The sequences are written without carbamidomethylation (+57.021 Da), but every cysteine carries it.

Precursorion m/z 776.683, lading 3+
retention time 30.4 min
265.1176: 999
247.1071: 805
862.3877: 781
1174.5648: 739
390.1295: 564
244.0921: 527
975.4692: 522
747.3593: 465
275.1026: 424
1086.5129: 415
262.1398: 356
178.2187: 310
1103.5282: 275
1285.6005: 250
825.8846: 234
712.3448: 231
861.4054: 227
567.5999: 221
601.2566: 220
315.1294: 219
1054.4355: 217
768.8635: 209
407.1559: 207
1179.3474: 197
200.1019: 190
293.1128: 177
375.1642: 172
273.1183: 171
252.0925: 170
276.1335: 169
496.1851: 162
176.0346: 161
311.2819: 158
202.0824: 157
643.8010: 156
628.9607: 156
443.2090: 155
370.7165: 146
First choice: EYDQAANSFQAQIDNNKEDK [confident]
Modified residues: none; Molecular formula: C97H146N28O39; Calculated monoisotopic mass: 2327.0302 Da; Bond coverage: 10 of 19; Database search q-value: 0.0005; Organism: Flavobacterium johnsoniae; Measured neutral mass: 2327.027 Da; Order not shown by the fragments: E1-Y2, D3-A5, S8-Q10, N15-E18, D19-K20
Labelled peaks:
200.1019,int. QA
202.0824,int. NS
244.0921,int. DQ
262.1398,y2
265.1176,a2
273.1183,int. ANS
275.1026,b2-H2O
276.1335,int. FQ
293.1128,b2
315.1294,int. DQA
390.1295,b3-H2O
407.1559,int. YDQ
747.3593,y6
768.8635,y13(2+)
825.8846,y14(2+)
861.4054,y15(2+)
862.3877,y7
975.4692,y8
1103.5282,y9
1174.5648,y10
1285.6005,y11-NH3

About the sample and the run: The sample derives from Flavobacterium johnsoniae UW101. The enzyme used for digestion was trypsin. The peptides were measured on Orbitrap Fusion Lumos.